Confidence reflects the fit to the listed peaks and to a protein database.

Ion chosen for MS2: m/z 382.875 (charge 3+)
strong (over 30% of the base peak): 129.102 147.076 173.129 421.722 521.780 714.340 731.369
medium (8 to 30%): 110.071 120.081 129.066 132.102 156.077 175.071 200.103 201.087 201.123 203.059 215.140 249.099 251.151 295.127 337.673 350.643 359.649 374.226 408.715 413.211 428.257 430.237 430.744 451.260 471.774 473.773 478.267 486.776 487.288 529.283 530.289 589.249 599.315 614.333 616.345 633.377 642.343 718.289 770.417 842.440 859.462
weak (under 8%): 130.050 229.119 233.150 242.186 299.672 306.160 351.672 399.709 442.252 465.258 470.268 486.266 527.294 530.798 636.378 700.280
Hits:
* SSLKDERIQA, 0.99
Chemical formula: C47H83N15O18
Precursor neutral mass: 1145.603 Da
Explained peaks:
a2 147.08
int(SL-CO) 173.13
b2 175.07
y2-H2O 200.10
y2-NH3 201.09
int(SL) 201.12
int(LK) 242.19
y5-H2O^2 299.67
b7-H2O^2 399.71
b7^2 408.72
y7-NH3^2 421.72
y7^2 430.24
b8^2 465.26
y4-NH3 470.27
y8-NH3^2 478.27
y8^2 486.78
y9-NH3^2 521.78
int(ERIQ) 527.29
b9^2 529.28
y9^2 530.29
y5-NH3 599.32
y5 616.35
y6-NH3 714.34
y6 731.37
y7-NH3 842.44
y7 859.46

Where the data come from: Species listed for the study: Escherichia coli and Homo sapiens. Conditions of this sample: strain: A549; material: cells. Enzyme field: none; sample not digested. These are HCD spectra acquired on Orbitrap Exploris 480.